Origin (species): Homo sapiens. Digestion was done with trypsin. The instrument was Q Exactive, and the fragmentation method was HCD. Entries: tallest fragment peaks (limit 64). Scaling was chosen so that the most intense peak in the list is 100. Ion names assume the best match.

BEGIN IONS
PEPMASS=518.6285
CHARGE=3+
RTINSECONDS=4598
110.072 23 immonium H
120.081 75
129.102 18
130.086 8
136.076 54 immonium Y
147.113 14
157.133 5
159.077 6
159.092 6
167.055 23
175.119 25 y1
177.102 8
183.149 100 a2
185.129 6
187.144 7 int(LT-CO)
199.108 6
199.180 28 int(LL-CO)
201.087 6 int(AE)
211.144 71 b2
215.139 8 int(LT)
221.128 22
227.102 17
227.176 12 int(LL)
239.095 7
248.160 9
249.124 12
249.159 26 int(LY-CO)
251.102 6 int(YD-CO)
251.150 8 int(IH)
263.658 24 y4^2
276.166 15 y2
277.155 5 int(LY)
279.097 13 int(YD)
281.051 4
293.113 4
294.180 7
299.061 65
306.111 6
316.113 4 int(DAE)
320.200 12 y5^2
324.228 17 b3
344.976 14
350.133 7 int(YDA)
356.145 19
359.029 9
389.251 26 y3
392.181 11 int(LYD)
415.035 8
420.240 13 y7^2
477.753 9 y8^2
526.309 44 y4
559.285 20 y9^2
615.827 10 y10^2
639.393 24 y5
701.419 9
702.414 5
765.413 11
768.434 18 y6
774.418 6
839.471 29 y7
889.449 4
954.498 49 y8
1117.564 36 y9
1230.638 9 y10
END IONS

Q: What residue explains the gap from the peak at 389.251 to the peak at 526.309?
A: Subtraction gives 137.058, which matches the residue mass of histidine (H) (137.059).

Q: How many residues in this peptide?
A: 13 residues.

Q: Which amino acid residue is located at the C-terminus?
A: R, arginine.

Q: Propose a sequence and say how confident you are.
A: IPLLYDAEIHLTR, almost certain, 99%

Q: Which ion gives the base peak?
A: m/z 183.149 is a2: the first 2 residues (IP), charge 1+, minus CO.

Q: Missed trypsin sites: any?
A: No, none.

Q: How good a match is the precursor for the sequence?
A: The calculated m/z equals 518.6277; accordingly, the error equals +1.5 ppm.

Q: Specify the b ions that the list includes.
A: b2 and b3.